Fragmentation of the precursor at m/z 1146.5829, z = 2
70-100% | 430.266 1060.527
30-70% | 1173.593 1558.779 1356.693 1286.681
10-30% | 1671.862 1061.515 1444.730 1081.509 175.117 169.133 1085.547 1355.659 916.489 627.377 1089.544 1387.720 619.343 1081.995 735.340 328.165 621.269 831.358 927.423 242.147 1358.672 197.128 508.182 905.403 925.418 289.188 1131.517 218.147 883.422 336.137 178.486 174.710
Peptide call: GDFMGILNGTIIGSAEDQLAAAK
Confidence: 0.90
Molecular formula: C99H162N26O34S; Mass error: +2.0 ppm; Backbone bonds with an ion: 11 of 22; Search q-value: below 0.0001; Protein: Dihydroxyacetone/glyceraldehyde kinase (BATR1942_05715, A0ABM5LWF2); Protein positions: 475-497; Protein's organism: Bacillus atrophaeus; Neutral mass: 2291.151 Da
Peak identities:
218.147	y2+
242.147	QL internal
289.188	y3+
336.137	FMG internal
508.182	b5+
621.269	b6+
831.358	b8-NH3+
905.403	b9+
916.489	y9+
1060.527	y11+
1173.593	y12+
1286.681	y13+
1358.672	b14-H2O+
1387.720	y14+
1444.730	y15+
1558.779	y16+
1671.862	y17+

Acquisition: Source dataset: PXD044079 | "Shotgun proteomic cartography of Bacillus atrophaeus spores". Derived from Bacillus atrophaeus ATCC 9372. Conditions of this sample: strain: ATCC 9372; material: spores; extract: SDS-PAGE single band, trypsin digest. Cleaved with trypsin. Spectra from Q Exactive HF.